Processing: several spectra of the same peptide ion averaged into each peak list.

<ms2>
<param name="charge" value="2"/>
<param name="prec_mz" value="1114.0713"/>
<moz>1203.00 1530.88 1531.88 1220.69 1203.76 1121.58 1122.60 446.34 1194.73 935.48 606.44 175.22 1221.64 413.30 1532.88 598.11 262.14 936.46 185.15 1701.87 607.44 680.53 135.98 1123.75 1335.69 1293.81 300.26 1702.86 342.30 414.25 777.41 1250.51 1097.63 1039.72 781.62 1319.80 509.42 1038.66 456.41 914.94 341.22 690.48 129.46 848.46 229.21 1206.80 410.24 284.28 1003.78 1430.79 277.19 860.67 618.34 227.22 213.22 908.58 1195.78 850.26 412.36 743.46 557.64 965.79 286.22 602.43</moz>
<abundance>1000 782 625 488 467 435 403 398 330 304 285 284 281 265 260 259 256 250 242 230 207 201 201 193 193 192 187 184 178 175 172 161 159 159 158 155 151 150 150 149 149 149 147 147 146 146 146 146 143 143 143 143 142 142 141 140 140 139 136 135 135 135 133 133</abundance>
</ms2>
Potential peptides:
1. LAVELGNPNVVWSASEDGTLR, probability 99%
Theoretical neutral mass: 2226.1281 Da
Matched intensity: 38%
Order taken from the database: L1-A2, G6-N7, P8-N9, E16-D17, G18-L20
Annotated peaks: y1 175.22, y4 446.34, y6 690.48, y7 777.41, y8 848.46, y9 935.48, y10 1121.58, y11 1220.69, y12 1319.80, y14 1530.88, y16 1701.87, b2 185.15, b3 284.28, b4 413.30, b9 908.58, b7-NH3 680.53, y11 iso1 1221.64, y14 iso1 1531.88, y16 iso1 1702.86

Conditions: The sample analysed here came from Zea mays. Method used for fragmentation: HCD. MS2 resolution: low (0.5 m/z tolerance).